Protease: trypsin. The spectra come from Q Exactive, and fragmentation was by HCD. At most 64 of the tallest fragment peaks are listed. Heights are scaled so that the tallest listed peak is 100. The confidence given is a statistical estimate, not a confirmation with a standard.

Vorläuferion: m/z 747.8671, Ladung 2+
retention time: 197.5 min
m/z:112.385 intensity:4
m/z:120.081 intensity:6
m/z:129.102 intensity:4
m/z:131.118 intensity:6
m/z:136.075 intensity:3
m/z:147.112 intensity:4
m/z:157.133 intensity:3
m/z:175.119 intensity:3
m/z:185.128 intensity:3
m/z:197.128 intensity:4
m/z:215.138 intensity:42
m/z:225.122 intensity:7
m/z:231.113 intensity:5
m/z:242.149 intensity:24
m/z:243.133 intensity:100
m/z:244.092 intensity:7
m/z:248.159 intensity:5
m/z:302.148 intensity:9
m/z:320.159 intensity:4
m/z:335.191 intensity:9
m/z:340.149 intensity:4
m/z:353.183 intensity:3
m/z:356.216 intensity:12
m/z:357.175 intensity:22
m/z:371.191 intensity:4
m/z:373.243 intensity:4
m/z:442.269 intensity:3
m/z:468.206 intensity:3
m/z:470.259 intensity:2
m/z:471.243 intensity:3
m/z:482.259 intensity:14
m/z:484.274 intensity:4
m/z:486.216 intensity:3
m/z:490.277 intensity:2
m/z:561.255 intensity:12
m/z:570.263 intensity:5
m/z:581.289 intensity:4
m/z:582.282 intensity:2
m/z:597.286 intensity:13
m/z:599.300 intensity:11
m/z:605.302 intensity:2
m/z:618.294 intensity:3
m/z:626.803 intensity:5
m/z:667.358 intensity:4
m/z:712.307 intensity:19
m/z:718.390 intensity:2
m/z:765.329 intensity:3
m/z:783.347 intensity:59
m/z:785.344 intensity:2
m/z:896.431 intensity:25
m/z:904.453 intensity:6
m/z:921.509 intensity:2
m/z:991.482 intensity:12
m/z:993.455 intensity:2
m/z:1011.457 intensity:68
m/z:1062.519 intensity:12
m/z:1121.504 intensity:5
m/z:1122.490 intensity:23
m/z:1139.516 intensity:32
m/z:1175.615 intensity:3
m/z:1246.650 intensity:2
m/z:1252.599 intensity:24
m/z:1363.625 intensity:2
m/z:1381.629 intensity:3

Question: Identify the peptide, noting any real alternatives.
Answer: {"LEIQDIADDFSTK": "99%"}

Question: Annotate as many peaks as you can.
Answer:
ion	m/z
Imm-F	120.081
y1-H2O	129.102
y1	147.112
internal-IA-CO	157.133
internal-IA	185.128
a2	215.138
b2-H2O	225.122
internal-IQ	242.149
b2	243.133
internal-QD	244.092
y2	248.159
y3	335.191
internal-EIQ-H2O	353.183
b3	356.216
internal-IQD	357.175
internal-EIQ	371.191
internal-IQDI	470.259
y4	482.259
b4	484.274
internal-EIQD	486.216
y10-H2O²⁺	561.255
y10²⁺	570.263
b5-H2O	581.289
y5	597.286
b5	599.300
y11-NH3²⁺	618.294
y11²⁺	626.803
y6	712.307
y7	783.347
y8	896.431
y9-H2O	993.455
y9	1011.457
y10-H2O	1121.504
y10-NH3	1122.490
y10	1139.516
y11	1252.599
y12-H2O	1363.625
y12	1381.629

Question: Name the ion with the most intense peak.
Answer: m/z 243.133 is identified as b2, representing the first 2 residues (LE), charge 1+.